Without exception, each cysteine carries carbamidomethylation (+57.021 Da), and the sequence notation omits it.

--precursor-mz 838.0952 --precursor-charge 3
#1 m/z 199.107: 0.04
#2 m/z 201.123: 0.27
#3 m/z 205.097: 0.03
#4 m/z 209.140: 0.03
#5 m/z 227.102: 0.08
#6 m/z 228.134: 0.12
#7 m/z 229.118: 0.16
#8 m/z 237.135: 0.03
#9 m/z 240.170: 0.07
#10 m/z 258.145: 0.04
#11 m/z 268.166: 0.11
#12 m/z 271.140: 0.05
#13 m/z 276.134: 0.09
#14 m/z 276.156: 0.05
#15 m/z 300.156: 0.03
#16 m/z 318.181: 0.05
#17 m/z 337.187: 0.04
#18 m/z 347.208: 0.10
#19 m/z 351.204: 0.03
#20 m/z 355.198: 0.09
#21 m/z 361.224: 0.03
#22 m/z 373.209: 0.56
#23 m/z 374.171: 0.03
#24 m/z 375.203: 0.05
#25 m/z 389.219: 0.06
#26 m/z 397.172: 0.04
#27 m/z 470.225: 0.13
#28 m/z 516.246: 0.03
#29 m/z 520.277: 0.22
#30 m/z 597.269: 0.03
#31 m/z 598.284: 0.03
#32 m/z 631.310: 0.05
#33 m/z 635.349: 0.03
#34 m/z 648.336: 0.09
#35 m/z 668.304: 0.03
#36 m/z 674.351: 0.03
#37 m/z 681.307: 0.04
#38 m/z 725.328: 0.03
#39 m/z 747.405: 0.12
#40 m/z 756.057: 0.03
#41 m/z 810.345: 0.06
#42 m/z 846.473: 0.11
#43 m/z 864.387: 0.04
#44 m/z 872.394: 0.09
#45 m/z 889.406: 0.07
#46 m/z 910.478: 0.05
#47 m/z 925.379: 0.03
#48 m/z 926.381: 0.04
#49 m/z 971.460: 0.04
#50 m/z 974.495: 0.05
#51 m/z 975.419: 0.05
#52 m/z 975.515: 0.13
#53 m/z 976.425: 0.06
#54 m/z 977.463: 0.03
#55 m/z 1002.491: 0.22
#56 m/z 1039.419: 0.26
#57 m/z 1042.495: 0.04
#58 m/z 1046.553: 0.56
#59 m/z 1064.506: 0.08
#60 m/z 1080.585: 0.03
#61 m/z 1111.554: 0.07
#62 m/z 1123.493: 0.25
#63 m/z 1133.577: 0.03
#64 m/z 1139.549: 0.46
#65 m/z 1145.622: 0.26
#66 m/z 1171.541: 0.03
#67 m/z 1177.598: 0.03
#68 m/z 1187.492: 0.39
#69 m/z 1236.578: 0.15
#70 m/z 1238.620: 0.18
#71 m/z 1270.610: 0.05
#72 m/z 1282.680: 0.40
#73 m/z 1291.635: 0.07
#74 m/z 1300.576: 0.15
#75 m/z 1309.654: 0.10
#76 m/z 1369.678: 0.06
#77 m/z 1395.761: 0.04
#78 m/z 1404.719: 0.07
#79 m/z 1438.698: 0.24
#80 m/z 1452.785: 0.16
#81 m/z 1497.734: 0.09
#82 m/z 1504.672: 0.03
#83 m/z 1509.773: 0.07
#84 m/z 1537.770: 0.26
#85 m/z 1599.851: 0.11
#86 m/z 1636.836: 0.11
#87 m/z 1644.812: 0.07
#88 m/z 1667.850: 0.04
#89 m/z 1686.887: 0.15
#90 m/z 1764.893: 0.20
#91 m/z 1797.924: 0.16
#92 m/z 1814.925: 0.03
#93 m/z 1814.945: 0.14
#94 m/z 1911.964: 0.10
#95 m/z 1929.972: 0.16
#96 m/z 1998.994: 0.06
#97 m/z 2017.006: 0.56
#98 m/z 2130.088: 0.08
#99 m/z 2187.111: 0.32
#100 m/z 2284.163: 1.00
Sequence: VEPGISDQSFGIHVAEVVQFPEK
Estimated probability: 99%
Calculated monoisotopic mass: 2511.2646 Da
Precursor mass error: -0.3 ppm
Intensity explained: 61%
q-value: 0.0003
Organism: Saccharomyces cerevisiae
Stretches of unproven order: V1-E2, E22-K23
Fragment assignments: 2284.16 (y21), 2017.01 (y18), 373.21 (y3), 1046.55 (y9), 1282.68 (y11), 2187.11 (y20), 201.12 (a2), 1145.62 (y10), 1537.77 (b15), 520.28 (y4), 1929.97 (y17), 229.12 (b2), 1452.79 (y13), 1797.92 (y16-NH3), 1686.89 (y15), 1814.95 (y16), 975.52 (y8), 470.23 (int PGISD), 747.41 (y6), 228.13 (int VQ), 268.17 (int PGI), 846.47 (y7), 1599.85 (y14), 1911.96 (y17-H2O), 355.20 (y3-H2O), 648.34 (y5), 276.13 (int QF), 2130.09 (y19), 227.10 (int EP), 1509.77 (a15), 1998.99 (y18-H2O), 631.31 (y5-NH3), 318.18 (int FGI), 375.20 (int VQF), 276.16 (y2), 1395.76 (y12), 199.11 (int EP-CO), 258.15 (y2-H2O), 1133.58 (y21-H2O²⁺), 300.16 (int VAE), 374.17 (int FPE), 598.28 (int PGISDQ), 205.10 (int FG), 237.14 (int HV), 209.14 (int HV-CO)

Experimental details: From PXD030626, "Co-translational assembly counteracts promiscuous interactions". The sample material stems from Saccharomyces cerevisiae. Proteins were proteolysed with trypsin. Spectra were acquired on Orbitrap Fusion Lumos. The software merged each recognised isotope cluster into one peak at charge 1.